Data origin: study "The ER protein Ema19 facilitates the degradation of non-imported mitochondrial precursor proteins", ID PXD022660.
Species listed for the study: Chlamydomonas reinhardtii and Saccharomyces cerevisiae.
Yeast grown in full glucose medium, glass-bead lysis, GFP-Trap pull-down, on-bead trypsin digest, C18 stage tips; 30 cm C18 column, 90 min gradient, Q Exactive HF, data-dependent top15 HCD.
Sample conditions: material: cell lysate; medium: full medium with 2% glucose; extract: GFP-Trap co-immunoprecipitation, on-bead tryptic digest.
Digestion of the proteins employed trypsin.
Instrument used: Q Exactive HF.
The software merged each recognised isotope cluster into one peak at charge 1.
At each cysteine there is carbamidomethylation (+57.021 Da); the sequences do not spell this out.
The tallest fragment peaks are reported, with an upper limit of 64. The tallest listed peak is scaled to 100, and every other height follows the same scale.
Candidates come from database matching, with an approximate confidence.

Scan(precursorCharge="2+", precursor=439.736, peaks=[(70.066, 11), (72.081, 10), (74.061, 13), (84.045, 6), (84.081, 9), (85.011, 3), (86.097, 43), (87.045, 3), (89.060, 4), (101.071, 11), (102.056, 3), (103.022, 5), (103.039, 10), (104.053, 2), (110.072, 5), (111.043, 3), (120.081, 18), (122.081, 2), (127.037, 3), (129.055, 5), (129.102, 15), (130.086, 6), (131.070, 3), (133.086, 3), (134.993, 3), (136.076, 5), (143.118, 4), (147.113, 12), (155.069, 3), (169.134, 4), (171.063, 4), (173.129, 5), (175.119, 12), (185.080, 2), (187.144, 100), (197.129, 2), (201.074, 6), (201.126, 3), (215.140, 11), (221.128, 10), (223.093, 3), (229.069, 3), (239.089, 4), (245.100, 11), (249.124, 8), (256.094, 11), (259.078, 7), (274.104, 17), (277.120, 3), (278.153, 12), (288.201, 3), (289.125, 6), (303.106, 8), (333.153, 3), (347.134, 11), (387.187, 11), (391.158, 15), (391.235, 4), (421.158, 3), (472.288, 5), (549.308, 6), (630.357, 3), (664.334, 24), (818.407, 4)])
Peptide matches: {"TLDSALMK": "weak", "TIDSALMK": "weak"}
Observed mass: 877.457 Da
Labelled peaks, taking the likeliest candidate:
74.061	a1+
84.081	Imm-K-NH3
86.097	Imm-L/I
104.053	Imm-M
129.102	y1-H2O+
130.086	y1-NH3+
147.113	y1+
187.144	a2+
197.129	b2-H2O+
215.140	b2+
256.094	int DSA-H2O
274.104	int DSA
278.153	y2+
387.187	int LDSA
391.235	y3+
549.308	y5+
664.334	y6+